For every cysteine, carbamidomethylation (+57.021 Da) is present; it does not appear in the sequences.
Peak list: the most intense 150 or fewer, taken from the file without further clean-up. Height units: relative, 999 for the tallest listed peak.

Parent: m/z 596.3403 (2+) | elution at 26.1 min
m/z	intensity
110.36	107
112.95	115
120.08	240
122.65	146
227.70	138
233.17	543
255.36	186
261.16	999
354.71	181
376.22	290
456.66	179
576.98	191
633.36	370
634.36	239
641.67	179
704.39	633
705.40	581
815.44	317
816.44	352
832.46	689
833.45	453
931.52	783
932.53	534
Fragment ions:
| m/z | ion |
|---|---|
| 376.22 | y3 +TQK |
| 633.36 | y6 +TGV |
| 704.39 | y7 +A |
| 832.46 | y8 +Q |
| 931.52 | y9 +V |
| 261.16 | b2 +FL |
| 233.17 | a2 |
| 120.08 | Imm-F |
| 634.36 | y6 M+1 |
| 705.40 | y7 M+1 |
| 932.53 | y9 M+1 |
Suggested sequence: FLVQATGVTQK
Probability: 99%
Mods: none; Calculated monoisotopic mass: 1190.6659 Da; Share of listed intensity explained: 70%; Bond coverage: 5 of 10; Order not shown by the fragments: F1-L2, T6-V8, T9-K11

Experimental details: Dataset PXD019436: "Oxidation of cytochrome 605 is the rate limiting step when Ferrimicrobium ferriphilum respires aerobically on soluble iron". organism=Ferrimicrobium acidiphilum DSM 19497. Sample details: strain: DSM 19497; material: cells. Enzyme used for proteolysis: trypsin. Mass spectrometer Orbitrap Fusion, fragmentation HCD.